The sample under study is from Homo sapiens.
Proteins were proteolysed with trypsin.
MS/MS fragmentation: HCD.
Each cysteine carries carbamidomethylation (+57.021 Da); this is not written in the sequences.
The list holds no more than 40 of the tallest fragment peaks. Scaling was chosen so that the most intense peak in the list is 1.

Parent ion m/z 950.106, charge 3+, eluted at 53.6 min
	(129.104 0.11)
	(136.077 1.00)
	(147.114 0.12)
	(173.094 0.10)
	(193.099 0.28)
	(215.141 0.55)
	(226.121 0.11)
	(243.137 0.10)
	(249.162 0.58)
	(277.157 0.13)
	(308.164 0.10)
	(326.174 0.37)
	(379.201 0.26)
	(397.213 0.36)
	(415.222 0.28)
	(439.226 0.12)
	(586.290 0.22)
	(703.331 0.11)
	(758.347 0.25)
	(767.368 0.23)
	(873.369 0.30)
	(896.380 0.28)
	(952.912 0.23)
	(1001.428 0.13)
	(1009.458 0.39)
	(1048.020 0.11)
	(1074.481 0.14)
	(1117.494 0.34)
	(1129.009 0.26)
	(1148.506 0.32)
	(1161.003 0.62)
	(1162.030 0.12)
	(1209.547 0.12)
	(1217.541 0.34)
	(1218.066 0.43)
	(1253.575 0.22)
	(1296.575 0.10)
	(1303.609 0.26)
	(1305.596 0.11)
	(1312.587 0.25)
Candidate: EITALSSEIESEQEMKEM(ox)GYAATER - 60%; or EITALSSEIESEQEM(ox)KEMGYAATER - 25%
Localization is not certain.
Protein match: Butyrophilin subfamily 3 member A2 (BTN3A2, P78410) | Organism: Homo sapiens | Neutral mass: 2847.296 Da
Peak identities (first sequence): 767.368 is y7, 586.290 is y10++ +KEM(ox), 952.912 is y16++, 1009.458 is y17++ +I, 1117.494 is y19++ +SE, 1161.003 is y20++ +S, 1217.541 is y21++ +L, 1303.609 is y23++ +TA, 243.137 is b2 +EI, 415.222 is b4 +TA, 896.380 is y8-H2O, 1129.009 is y20-CH4SO++, 326.174 is b3-H2O, 397.213 is b4-H2O, 215.141 is a2, 173.094 is internal TA, 136.077 is Y immonium